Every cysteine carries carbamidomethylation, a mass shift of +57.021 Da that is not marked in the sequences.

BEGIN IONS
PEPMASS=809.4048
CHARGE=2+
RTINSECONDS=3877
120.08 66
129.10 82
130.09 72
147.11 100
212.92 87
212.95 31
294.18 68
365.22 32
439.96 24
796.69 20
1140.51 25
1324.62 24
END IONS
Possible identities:
#1 HADRDEPFTALAFK | highly likely, 90%
Precursor error: +0.2 ppm
Explained intensity: 74%
Bonds covered: 4 of 13
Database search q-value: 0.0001
Precursor neutral mass: 1616.795 Da
Order not shown by the fragments: H1-A10
Fragment matches: 120.08 imm. F | 129.10 y1-H2O | 130.09 y1-NH3 | 147.11 y1 | 294.18 y2 | 365.22 y3 | 1140.51 b10 | 1324.62 b12

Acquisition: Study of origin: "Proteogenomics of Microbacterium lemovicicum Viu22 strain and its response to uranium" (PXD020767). Source organism: Microbacterium sp. LEw-1055. Experimental condition: strain: Viu22. enzyme=trypsin. Which instrument? Q Exactive HF.